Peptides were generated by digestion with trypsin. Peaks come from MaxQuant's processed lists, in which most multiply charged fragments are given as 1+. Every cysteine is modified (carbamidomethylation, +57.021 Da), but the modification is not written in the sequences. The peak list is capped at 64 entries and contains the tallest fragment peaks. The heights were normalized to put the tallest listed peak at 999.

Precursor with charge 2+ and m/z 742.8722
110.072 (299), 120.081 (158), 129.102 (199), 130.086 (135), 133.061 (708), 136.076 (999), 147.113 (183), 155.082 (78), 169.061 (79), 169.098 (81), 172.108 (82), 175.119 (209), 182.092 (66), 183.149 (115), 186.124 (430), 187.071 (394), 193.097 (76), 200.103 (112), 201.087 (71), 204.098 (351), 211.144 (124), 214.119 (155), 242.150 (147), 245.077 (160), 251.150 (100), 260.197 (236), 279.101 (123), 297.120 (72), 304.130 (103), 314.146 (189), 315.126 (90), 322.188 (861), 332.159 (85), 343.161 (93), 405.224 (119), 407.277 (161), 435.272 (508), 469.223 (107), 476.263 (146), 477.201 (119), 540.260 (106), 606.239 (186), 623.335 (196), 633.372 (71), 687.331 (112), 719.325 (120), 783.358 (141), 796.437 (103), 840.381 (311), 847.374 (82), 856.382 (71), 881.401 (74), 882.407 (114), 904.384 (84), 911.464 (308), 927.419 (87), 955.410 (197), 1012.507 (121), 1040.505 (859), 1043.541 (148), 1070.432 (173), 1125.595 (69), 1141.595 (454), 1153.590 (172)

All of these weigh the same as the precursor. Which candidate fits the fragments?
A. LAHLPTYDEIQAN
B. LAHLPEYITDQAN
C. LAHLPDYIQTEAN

A, LAHLPTYDEIQAN. Matched ions (b and y): 10 for A, 6 for B and 4 for C.

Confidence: 99%
Fragment ions: 110.07 is imm(H) | 133.06 is y(1) | 136.08 is imm(Y) | 172.11 is QA-CO internal | 183.15 is LP-CO internal | 187.07 is y(2)-NH3 | 200.10 is QA internal | 204.10 is y(2) | 211.14 is LP internal | 242.15 is IQ internal | 245.08 is DE internal | 251.15 is HL internal | 314.15 is y(3)-H2O | 322.19 is b(3) | 332.16 is y(3) | 407.28 is a(4) | 435.27 is b(4) | 477.20 is PTYD internal | 606.24 is PTYDE internal | 633.37 is b(6) | 719.33 is PTYDEI internal | 796.44 is b(7) | 911.46 is b(8) | 1012.51 is a(9) | 1040.51 is b(9) | 1125.60 is a(10) | 1153.59 is b(10)